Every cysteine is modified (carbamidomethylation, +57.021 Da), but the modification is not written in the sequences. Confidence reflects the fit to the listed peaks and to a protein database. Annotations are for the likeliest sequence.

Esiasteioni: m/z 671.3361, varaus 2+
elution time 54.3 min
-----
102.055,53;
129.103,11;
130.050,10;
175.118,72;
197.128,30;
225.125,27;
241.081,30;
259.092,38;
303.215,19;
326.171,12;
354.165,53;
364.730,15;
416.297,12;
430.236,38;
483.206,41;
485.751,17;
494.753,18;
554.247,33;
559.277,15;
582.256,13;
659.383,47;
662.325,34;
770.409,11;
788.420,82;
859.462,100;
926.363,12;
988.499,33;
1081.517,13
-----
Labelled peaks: 175.12 -> y1 | 303.22 -> y2 | 416.30 -> y3 | 659.38 -> y5 | 788.42 -> y6 | 859.46 -> y7 | 430.24 -> y7^2 | 988.50 -> y8 | 494.75 -> y8^2 | 559.28 -> y9^2 | 225.13 -> b2 | 354.17 -> b3 | 483.21 -> b4 | 554.25 -> b5 | 926.36 -> b8 | 770.41 -> y6-18 | 485.75 -> y8-18^2 | 197.13 -> a2 | 326.17 -> a3 | 662.33 -> p-18^2 | 241.08 -> int. EE-18 | 259.09 -> int. EE | 102.06 -> imm E
Candidate peptides:
1) [Gln->pyro-Glu]-QLEEAENELKR (confidence 0.99)
Modified residues: cyclisation to pyroglutamate on the N-terminus; Molecular formula: C56H92N16O22; Bond coverage: 8 of 10; Protein's organism: Mus musculus

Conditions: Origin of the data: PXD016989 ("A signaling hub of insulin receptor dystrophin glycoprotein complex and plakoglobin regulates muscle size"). The specimen is from Mus musculus. Recorded for this sample: extract: anion exchange (Resource Q) protein complex fraction, SDS-PAGE lane in-gel digest. enzyme=trypsin. Which instrument and fragmentation? Q Exactive and HCD.